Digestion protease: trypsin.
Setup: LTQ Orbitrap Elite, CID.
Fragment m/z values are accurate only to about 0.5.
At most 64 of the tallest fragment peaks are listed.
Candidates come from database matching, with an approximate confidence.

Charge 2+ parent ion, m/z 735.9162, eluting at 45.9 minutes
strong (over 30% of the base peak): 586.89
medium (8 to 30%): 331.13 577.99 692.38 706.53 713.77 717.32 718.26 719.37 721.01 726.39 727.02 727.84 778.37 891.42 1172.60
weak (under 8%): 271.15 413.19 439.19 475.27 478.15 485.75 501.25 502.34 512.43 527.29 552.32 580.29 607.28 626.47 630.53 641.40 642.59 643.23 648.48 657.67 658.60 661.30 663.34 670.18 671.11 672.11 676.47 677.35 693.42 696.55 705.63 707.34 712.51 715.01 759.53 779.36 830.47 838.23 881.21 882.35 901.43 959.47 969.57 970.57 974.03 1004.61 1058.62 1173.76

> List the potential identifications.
{"AGGIPAILHEVHTR": "very high"}

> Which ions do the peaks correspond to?
a4 271.15; y3 413.19; a7 552.32; y10-H2O²⁺ 577.99; b7 580.29; y10²⁺ 586.89; y5 641.40; y5+i 642.59; b8 693.42; precursor-H2O²⁺ 727.02; y6 778.37; y6+i 779.36; b9 830.47; y7 891.42; b10 959.47; y8 1004.61; b11 1058.62; y10 1172.60; y10+i 1173.76

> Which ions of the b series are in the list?
b7, b8, b9, b10 and b11.

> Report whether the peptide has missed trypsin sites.
No missed sites.

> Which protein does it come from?
Dihydroxy-acid dehydratase (ilvD, A0A1E7YJZ1), residues 320 to 333.

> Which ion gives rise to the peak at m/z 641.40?
m/z 641.40: y5, the last 5 residues (EVHTR), charge 1+.